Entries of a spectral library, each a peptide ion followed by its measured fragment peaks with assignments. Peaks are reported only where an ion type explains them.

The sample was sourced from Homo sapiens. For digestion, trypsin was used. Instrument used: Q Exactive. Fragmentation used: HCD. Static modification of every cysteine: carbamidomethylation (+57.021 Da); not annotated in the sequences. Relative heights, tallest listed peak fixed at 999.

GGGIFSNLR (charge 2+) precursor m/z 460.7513
86.096/999 [immonium L/I]
87.055/82 [a2]
115.050/38 [b2]
120.080/541 [immonium F]
158.092/37 [y1-NH3]
172.071/91 [b3]
175.118/154 [y1]
235.106/36 [internal FS]
271.175/37 [y2-NH3]
288.201/79 [y2]
489.275/205 [y4]
618.330/32 [y5-H2O]
636.344/585 [y5]
Confidence: high, 99%

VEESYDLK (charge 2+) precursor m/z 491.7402
72.081/999 [immonium V]
84.044/139 [immonium E-H2O]
84.081/90 [immonium K-NH3]
86.097/265 [immonium L/I]
102.055/160 [immonium E]
129.102/220 [y1-H2O]
130.086/111 [y1-NH3]
136.075/474 [immonium Y]
147.112/286 [y1]
199.070/54 [internal ES-H2O]
201.122/692 [a2]
217.080/37 [internal ES]
223.107/116 [internal SY-CO]
229.117/286 [b2]
242.185/43 [y2-H2O]
251.101/44 [internal SY]
259.092/37 [internal EE]
260.196/355 [y2]
279.096/51 [internal YD]
366.127/131 [internal SYD]
375.225/112 [y3]
495.168/73 [internal ESYD]
538.280/63 [y4]
625.315/159 [y5]
736.350/83 [y6-H2O]
754.358/254 [y6]
865.387/61 [y7-H2O]
883.405/224 [y7]
Confidence: high, 99%

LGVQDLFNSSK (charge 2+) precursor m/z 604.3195
84.044/128 [immonium Q-NH3]
84.081/106 [immonium K-NH3]
86.097/828 [immonium L/I]
101.071/260 [immonium Q]
120.080/299 [immonium F]
129.102/432 [y1-H2O]
130.086/67 [y1-NH3]
143.117/139 [a2]
147.112/191 [y1]
157.097/158 [internal GV]
171.112/545 [b2]
201.122/93 [internal DL-CO]
202.081/95 [internal NS]
228.133/185 [internal VQ]
229.118/95 [internal DL]
234.144/263 [y2]
242.184/57 [a3]
244.092/267 [internal QD]
262.118/118 [internal FN]
270.180/166 [b3]
285.153/134 [internal GVQ]
303.168/54 [y3-H2O]
321.176/454 [y3]
343.159/96 [internal VQD]
357.175/139 [internal QDL]
375.201/50 [internal LFN]
376.187/59 [internal DLF]
381.211/52 [b4-NH3]
398.236/72 [b4]
400.184/133 [internal GVQD]
417.208/65 [y4-H2O]
418.192/182 [y4-NH3]
435.218/598 [y4]
460.725/378 [y8-H2O++]
513.262/67 [b5]
565.260/79 [y5-NH3]
582.287/669 [y5]
695.370/581 [y6]
793.371/100 [y7-NH3]
810.395/999 [y7]
920.447/165 [y8-H2O]
921.430/725 [y8-NH3]
938.457/617 [y8]
1094.542/451 [y10]
Confidence: high, 99%

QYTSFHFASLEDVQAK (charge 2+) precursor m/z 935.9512
129.102/513 [y1-H2O]
136.075/383 [immonium Y]
147.112/433 [y1]
200.101/294 [internal QA]
201.123/451 [y2-NH3]
218.149/788 [y2]
264.133/507 [a2]
274.117/341 [b2-H2O]
285.133/343 [internal FH]
292.128/443 [b2]
328.194/565 [y3-H2O]
329.181/701 [y3-NH3]
346.207/584 [y3]
445.274/657 [y4]
560.302/311 [y5]
689.346/261 [y6]
704.807/612 [b12-H2O++]
746.329/294 [b6-H2O]
747.312/650 [b6-NH3]
889.461/403 [y8]
894.374/445 [b7-NH3]
926.947/450 [precursor-H2O++]
927.437/761 [precursor-NH3++]
960.494/999 [y9]
965.408/486 [b8-NH3]
1052.445/364 [b9-NH3]
1107.561/984 [y10]
1244.623/689 [y11]
1408.612/274 [b12-H2O]
1409.592/968 [b12-NH3]
1426.620/441 [b12]
1508.662/293 [b13-NH3]
1525.697/259 [b13]
Confidence: high, 99%

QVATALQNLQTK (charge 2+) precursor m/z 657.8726
101.071/459 [a1]
129.102/358 [y1-H2O]
130.086/227 [y1-NH3]
147.112/399 [y1]
200.139/999 [a2]
210.123/246 [b2-H2O]
211.107/323 [b2-NH3]
228.133/421 [b2]
248.159/269 [y2]
281.160/186 [b3-H2O]
356.192/159 [internal LQN]
376.217/148 [y3]
383.190/159 [b4-NH3]
453.243/160 [b5-H2O]
603.339/291 [y5]
648.864/154 [precursor-H2O++]
714.375/134 [y6-NH3]
731.398/280 [y6]
844.492/369 [y7]
915.514/297 [y8]
1087.606/533 [y10]
Confidence: high, 99%